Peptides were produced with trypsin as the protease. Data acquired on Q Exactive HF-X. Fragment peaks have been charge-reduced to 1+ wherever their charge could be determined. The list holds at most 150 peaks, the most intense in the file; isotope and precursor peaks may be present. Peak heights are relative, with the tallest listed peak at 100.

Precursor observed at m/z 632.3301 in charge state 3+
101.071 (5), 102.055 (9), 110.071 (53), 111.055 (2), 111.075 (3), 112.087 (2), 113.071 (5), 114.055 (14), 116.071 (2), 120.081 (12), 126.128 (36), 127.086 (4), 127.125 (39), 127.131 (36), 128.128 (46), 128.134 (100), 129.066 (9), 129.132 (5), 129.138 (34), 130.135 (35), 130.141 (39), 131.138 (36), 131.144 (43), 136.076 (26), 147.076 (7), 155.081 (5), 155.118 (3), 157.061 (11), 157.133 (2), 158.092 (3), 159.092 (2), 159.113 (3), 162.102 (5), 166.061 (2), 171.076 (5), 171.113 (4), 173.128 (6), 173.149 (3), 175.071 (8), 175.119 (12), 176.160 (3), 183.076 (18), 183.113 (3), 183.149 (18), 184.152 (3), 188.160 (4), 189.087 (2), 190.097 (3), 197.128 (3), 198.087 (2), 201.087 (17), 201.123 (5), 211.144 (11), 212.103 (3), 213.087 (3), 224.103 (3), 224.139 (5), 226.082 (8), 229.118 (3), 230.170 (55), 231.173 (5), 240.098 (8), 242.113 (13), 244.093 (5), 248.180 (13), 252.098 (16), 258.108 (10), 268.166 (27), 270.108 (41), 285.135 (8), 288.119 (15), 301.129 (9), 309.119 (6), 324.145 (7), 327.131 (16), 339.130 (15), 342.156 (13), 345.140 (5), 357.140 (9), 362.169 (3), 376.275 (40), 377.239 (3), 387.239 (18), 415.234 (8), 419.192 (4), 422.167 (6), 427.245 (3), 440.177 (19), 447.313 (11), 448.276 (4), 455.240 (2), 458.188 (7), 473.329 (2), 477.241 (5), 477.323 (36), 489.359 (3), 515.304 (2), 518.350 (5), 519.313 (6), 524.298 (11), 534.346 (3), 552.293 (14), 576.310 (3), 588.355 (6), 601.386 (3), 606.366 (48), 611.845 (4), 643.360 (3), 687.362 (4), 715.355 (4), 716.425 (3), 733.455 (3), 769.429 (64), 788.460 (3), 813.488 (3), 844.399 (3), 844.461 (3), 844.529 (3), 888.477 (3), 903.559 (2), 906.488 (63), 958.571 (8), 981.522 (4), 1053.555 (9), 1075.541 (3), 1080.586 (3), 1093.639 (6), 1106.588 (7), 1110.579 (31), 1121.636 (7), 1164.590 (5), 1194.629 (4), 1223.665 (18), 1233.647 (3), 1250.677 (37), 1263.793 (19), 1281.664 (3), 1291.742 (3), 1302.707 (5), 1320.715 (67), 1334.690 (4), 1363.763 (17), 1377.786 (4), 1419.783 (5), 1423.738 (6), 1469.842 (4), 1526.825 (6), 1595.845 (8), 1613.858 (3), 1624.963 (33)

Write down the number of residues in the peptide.
15 amino acid residues.

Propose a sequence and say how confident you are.
[+42.0106]-ASSSTVPLGFHYETK[+229.1629] (firm, 99%)

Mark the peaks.
102.06: imm E, 110.07: imm H, 111.08: imm H M+1, 114.06: b1, 120.08: imm F, 126.13: reporter ion, 127.13: reporter ion, 127.13: reporter ion, 128.13: reporter ion, 128.13: reporter ion, 129.13: reporter ion, 129.14: reporter ion, 130.14: reporter ion, 130.14: reporter ion, 131.14: reporter ion, 131.14: reporter ion, 136.08: imm Y, 147.08: internal SS-CO, 157.06: internal SS-H2O, 171.08: internal ST-H2O, 171.11: internal LG, 173.13: internal TV-CO, 175.07: internal SS, 183.08: b2-H2O, 183.11: internal TV-H2O, 183.15: internal PL-CO, 184.15: internal PL-CO M+1, 189.09: internal ST, 197.13: internal VP, 201.09: b2, 201.12: internal TV, 211.14: internal PL, 230.17: tag ion, 231.17: tag ion M+1, 268.17: internal PLG, 270.11: b3-H2O, 285.14: internal FH, 288.12: b3, 301.13: internal HY, 342.16: internal GFH, 357.14: b4-H2O, 376.28: y1, 415.23: internal PLGF, 455.24: internal LGFH, 458.19: b5-H2O, 477.32: y2, 552.29: internal PLGFH, 588.36: y3-H2O, 606.37: y3, 715.36: internal PLGFHY, 769.43: y4, 888.48: y5-H2O, 906.49: y5, 1053.56: y6, 1110.58: y7, 1223.67: y8, 1302.71: y9-H2O, 1320.72: y9, 1419.78: y10

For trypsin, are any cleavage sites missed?
It has none.